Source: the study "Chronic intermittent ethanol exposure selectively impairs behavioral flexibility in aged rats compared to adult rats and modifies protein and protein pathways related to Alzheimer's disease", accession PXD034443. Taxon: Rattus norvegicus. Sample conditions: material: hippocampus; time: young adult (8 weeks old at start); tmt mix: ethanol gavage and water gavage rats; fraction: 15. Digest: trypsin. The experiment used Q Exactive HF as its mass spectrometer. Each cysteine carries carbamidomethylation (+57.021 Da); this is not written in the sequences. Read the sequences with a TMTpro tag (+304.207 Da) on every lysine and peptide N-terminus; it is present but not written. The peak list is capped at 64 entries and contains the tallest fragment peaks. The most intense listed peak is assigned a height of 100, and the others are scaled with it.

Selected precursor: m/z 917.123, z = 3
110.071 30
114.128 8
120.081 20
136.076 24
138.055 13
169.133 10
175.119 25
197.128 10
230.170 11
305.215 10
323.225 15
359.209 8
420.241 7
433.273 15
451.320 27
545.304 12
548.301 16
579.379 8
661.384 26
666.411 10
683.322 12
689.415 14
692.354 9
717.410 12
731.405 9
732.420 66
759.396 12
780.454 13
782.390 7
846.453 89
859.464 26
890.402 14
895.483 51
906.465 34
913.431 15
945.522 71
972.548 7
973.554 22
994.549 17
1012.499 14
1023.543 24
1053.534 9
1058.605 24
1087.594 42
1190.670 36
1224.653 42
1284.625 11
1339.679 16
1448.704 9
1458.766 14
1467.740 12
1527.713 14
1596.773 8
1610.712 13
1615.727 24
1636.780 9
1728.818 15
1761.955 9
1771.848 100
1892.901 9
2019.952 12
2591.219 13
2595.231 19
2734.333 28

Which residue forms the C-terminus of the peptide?
Arginine [R].

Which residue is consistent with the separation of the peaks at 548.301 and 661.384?
Observed 113.083, residue mass 113.084, matched to leucine or isoleucine (L/I).

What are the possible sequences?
{"NELAYQMEQDHNLQSVLQER": "very strong"}

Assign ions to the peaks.
m/z 110.07: imm H
m/z 136.08: imm Y
m/z 175.12: y1
m/z 305.22: cleaved tag
m/z 545.30: y4
m/z 548.30: b2
m/z 661.38: b3
m/z 731.41: y6
m/z 732.42: b4
m/z 859.46: y7
m/z 895.48: b5
m/z 972.55: y8
m/z 1023.54: b6